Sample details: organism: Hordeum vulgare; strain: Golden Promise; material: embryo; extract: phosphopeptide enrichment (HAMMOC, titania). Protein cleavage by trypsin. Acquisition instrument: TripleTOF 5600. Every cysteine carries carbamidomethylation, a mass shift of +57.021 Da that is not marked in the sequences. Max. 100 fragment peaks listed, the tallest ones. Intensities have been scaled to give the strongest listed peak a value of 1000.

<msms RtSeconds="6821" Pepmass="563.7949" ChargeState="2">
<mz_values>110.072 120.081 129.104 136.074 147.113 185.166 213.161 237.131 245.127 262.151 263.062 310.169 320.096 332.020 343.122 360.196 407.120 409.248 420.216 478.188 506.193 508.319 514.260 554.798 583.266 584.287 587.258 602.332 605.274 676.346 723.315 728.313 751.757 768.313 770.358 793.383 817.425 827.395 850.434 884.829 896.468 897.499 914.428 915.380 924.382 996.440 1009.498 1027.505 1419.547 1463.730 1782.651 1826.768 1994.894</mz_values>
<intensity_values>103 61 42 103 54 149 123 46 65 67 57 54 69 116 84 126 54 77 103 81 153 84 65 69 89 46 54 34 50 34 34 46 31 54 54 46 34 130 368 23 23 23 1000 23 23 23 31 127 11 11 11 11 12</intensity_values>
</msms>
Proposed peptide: VLSGM[Oxidation]DVVYK, probability 99%
Molecular formula: C50H83N11O16S; Precursor mass error: +1.1 ppm; Share of listed intensity explained: 55%; Observed mass: 1125.575 Da; Stretches of unproven order: G4-D6
What each peak is: 136.074 -> Y immonium; 147.113 -> y_1; 185.166 -> a_2; 213.161 -> b_2; 407.120 -> internal SGM[Oxidation]D; 409.248 -> y_3; 508.319 -> y_4; 514.260 -> y_9(2+); 554.798 -> parent-H2O(2+); 817.425 -> b_8; 827.395 -> y_7; 850.434 -> y_8-CH4SO; 914.428 -> y_8; 1009.498 -> y_9-H2O; 1027.505 -> y_9